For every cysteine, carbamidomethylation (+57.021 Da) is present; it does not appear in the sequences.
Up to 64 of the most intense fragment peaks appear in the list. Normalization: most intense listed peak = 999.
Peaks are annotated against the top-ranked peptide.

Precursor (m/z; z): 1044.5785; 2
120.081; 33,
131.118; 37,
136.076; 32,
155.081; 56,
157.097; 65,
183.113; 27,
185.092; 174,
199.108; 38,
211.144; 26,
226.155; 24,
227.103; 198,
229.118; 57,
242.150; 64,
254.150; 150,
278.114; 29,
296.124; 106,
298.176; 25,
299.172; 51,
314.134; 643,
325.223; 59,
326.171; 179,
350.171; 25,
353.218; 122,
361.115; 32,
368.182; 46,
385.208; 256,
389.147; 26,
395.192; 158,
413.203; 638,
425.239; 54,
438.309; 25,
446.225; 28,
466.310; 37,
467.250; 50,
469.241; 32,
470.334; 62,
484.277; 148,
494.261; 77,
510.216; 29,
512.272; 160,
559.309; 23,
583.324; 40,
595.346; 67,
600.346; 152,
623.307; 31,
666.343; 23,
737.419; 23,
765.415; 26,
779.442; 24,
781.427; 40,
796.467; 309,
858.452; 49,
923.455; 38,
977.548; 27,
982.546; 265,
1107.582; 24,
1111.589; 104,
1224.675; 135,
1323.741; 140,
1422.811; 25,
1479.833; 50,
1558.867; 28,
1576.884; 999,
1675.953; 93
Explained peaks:
y5 600.35
y7 796.47
y8 982.55
y9 1111.59
y10 1224.68
y11 1323.74
y12 1422.81
y13 1479.83
y14 1576.88
y15 1675.95
b2 185.09
b3 314.13
b4 413.20
b5 512.27
b7 666.34
b8 765.42
y5-NH3 583.32
y7-NH3 779.44
y14-H2O 1558.87
b3-H2O 296.12
b4-H2O 395.19
b5-H2O 494.26
a2 157.10
a4 385.21
a5 484.28
a8 737.42
int PG 155.08
int PT 199.11
int PE 227.10
int EV 229.12
int VPG 254.15
int VPT 298.18
int PEV 326.17
int VVPG 353.22
int PEVV 425.24
int PGVVLE 595.35
Possible identities:
* SPEVVPGVVLEWPVPTVQR (confidence 99%)
Elemental formula: C97H154N24O27; Calculated monoisotopic mass: 2087.1415 Da; Precursor mass error: +0.4 ppm; Bonds covered: 12 of 18; Observed mass: 2087.142 Da; Residues the ladder does not order: S1-P2, P13-V14, P15-R19

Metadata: The study's record names Spodoptera frugiperda and Trichoplusia ni. Conditions of this sample: strain: Sf21; material: cells; extract: tryptic peptides, high pH reversed-phase prefractionated; method: MaxQuant Andromeda peak list, HCD FTMS. Cleavage enzyme: trypsin. Fragments with a clear isotope pattern were recalculated as singly charged ions.